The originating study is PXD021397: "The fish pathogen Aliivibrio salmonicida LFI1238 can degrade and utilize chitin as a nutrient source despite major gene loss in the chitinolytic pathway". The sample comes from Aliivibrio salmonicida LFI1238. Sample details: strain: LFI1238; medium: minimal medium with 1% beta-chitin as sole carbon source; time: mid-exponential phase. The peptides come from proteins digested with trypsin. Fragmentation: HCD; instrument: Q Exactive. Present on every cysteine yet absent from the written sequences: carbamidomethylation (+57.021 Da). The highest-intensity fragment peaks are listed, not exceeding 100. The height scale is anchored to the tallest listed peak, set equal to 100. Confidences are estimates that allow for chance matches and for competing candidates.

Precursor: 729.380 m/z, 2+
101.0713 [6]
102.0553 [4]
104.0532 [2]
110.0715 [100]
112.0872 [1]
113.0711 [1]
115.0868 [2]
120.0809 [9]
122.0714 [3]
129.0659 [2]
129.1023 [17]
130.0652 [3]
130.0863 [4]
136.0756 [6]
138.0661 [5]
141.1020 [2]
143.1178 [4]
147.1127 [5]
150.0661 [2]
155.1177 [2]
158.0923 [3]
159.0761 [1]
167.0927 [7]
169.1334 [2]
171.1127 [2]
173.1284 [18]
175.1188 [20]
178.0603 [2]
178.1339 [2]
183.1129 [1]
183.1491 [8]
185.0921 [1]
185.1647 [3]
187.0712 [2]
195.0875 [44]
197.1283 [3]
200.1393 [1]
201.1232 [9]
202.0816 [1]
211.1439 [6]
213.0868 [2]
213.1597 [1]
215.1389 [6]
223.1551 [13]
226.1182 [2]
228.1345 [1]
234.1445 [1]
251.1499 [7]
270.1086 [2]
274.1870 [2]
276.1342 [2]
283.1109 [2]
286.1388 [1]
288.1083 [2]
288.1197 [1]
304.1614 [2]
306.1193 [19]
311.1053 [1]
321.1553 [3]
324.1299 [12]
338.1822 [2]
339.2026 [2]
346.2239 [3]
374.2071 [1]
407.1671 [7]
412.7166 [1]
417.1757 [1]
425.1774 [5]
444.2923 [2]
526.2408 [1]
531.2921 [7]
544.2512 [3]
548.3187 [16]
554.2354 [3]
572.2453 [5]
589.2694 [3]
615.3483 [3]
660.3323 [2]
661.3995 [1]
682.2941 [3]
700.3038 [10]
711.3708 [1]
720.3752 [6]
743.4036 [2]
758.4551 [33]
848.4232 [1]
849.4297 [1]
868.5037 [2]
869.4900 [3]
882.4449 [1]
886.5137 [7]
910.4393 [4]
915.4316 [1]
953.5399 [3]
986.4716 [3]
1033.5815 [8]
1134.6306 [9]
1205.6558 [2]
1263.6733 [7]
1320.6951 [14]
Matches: {"HGETFQPIPLYR": "very strong, 99%"}
Calculated monoisotopic mass: 1456.7463 Da
Matched intensity: 71%
Backbone bonds with an ion: 10 of 11
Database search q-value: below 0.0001
Taxon: Aliivibrio salmonicida
Order not shown by the fragments: P9-L10
Peak annotations: Imm-H = 110.0715; b2 = 195.0875; y6 = 758.4551; y1 = 175.1188; b3-H2O = 306.1193; y4 = 548.3187; y11 = 1320.6951; b3 = 324.1299; b6 = 700.3038; y9 = 1134.6306; Imm-F = 120.0809; y8 = 1033.5815; internal PI-CO = 183.1491; a2 = 167.0927; y7 = 886.5137; y4-NH3 = 531.2921; y10 = 1263.6733; b4-H2O = 407.1671; Imm-Q = 101.0713; Imm-Y = 136.0756; precursor-H2O 2+ = 720.3752; internal PI = 211.1439; b5 = 572.2453; b4 = 425.1774; Imm-E = 102.0553; b8 = 910.4393; y7-NH3 = 869.4900; b5-H2O = 554.2354; y2-NH3 = 321.1553; y1-NH3 = 158.0923; b6-H2O = 682.2941; a5 = 544.2512; internal GE = 187.0712; internal QP = 226.1182; internal FQ = 276.1342; y2 = 338.1822; internal GET-H2O = 270.1086; internal QPI = 339.2026; Imm-R-NH3 = 112.0872; y5 = 661.3995; a8 = 882.4449; internal PLY = 374.2071; internal GE-CO = 159.0761; internal GET = 288.1197